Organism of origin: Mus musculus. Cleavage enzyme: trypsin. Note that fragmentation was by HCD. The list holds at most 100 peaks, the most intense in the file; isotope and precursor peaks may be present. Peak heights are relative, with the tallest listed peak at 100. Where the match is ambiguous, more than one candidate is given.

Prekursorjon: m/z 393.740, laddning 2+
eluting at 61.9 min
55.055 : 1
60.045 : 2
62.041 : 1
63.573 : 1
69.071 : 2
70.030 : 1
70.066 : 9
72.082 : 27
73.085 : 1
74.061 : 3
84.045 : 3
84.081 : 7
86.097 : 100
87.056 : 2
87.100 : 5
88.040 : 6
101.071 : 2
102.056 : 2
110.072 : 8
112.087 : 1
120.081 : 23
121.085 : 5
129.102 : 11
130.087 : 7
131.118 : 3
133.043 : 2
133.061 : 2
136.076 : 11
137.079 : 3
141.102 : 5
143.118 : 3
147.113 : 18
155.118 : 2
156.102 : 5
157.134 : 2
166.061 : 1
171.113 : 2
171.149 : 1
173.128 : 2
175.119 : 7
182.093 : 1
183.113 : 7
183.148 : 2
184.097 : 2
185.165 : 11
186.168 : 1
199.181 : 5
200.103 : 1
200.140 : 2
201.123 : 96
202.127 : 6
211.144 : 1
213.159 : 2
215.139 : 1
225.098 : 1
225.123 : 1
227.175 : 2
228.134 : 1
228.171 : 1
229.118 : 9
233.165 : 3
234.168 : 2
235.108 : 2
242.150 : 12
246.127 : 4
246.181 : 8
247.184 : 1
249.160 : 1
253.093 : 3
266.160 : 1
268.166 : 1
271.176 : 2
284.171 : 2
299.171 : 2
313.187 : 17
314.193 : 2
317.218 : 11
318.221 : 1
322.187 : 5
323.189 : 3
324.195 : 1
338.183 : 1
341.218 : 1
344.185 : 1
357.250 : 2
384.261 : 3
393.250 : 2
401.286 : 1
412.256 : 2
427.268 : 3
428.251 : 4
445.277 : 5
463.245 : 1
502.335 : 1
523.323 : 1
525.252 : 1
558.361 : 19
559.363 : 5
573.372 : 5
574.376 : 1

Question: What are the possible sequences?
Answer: {"DILQAVK": 0.98}

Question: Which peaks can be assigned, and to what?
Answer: 86.097 -> imm L/I; 201.123 -> a2; 72.082 -> imm V; 558.361 -> y5; 147.113 -> y1; 313.187 -> int. LQA; 242.150 -> int. LQ; 129.102 -> y1-H2O; 317.218 -> y3; 229.118 -> b2; 246.181 -> y2; 130.087 -> y1-NH3; 84.081 -> imm K-NH3; 202.127 -> a2 M+1; 88.040 -> a1; 87.100 -> imm L/I M+1; 445.277 -> y4; 559.363 -> y5 M+1; 199.181 -> int. IL-CO; 428.251 -> y4-NH3; 84.045 -> imm Q-NH3; 427.268 -> y4-H2O; 143.118 -> int. AV-CO; 299.171 -> int. QAV; 101.071 -> imm Q; 412.256 -> int. LQAV; 227.175 -> int. IL; 314.193 -> int. LQA M+1; 171.113 -> int. AV; 200.103 -> int. QA; 228.171 -> y2-H2O; 73.085 -> imm V M+1; 318.221 -> y3 M+1; 247.184 -> y2 M+1